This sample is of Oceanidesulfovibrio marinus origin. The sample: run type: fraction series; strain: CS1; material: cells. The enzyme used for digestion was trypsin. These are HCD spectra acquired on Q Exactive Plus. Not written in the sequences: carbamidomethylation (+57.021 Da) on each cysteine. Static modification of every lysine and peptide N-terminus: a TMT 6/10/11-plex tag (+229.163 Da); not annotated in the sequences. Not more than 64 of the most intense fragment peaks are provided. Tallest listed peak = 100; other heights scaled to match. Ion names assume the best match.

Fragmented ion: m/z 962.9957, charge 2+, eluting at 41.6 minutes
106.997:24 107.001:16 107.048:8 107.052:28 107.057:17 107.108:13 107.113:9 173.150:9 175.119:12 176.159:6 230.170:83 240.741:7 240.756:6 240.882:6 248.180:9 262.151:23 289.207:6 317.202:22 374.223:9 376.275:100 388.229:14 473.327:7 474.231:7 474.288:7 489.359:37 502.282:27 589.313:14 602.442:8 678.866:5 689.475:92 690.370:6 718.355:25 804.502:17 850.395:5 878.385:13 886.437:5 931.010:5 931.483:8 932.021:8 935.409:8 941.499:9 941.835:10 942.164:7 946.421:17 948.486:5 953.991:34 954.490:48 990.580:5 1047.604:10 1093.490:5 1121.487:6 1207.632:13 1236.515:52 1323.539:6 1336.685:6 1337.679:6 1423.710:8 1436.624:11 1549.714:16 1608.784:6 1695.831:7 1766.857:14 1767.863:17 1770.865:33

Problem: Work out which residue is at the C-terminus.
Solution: Lysine (K)

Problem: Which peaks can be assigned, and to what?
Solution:
- y1, 376.275
- y2, 489.359
- y3, 602.442
- y4, 689.475
- y5, 804.502
- y6, 990.580
- y7, 1047.604
- y8, 1207.632
- y9, 1336.685
- y10, 1423.710
- y12, 1608.784
- b1, 317.202
- b2, 374.223
- b3, 502.282
- b4, 589.313
- b5, 718.355
- b6, 878.385
- b7, 935.409
- b8, 1121.487
- b9, 1236.515
- b10, 1323.539
- b11, 1436.624
- b12, 1549.714
- a1, 289.207
- a3, 474.288
- a6, 850.395
- a8, 1093.490
- p-18^2+, 953.991
- p-17^2+, 954.490
- intact tag, 230.170
- y9 13C, 1337.679

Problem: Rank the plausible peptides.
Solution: SGQSECGWDSLLK - confident, 99%

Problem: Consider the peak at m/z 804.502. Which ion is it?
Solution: The identity of the m/z 804.502 peak is y5: the last 5 residues (DSLLK), charge 1+.